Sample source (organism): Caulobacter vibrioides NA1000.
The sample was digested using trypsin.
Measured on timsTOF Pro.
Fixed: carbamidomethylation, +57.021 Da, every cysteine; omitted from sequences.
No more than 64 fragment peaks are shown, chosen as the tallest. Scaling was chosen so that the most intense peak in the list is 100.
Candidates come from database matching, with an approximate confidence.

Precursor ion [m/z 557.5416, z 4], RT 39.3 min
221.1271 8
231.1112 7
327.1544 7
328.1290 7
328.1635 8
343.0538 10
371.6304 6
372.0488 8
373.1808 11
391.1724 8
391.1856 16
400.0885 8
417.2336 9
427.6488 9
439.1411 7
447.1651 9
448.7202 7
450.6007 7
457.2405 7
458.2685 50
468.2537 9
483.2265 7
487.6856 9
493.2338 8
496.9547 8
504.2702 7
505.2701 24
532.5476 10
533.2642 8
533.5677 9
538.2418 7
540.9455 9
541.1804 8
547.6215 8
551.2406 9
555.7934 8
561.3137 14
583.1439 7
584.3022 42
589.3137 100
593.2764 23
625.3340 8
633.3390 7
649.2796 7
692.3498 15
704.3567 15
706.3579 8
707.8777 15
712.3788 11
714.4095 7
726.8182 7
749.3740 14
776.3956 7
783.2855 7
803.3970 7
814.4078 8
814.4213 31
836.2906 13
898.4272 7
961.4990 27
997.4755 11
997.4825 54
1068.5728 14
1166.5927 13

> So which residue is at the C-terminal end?
Lysine [K].

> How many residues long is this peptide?
The peptide is 20 residues long.

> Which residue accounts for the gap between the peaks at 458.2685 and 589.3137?
The gap is 131.0452, which matches methionine (M), residue mass 131.0405.

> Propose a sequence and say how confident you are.
  RSTIMPQFVGLTFGVHN[+0.9840]GHK 90%

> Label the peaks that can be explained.
- y5, 593.2764
- y6, 692.3498
- y7, 749.3740
- y8(2+), 448.7202
- y9, 997.4825
- y10(2+), 555.7934
- y11(2+), 584.3022
- b4, 458.2685
- b5, 589.3137
- b7, 814.4213
- b8, 961.4990
- b3-NH3, 328.1635
- b4-NH3(2+), 221.1271

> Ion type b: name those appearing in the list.
b4, b5, b7 and b8.

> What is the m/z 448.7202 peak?
m/z 448.7202 is identified as y8(2+), representing the last 8 residues (FGVHNGHK), charge 2+.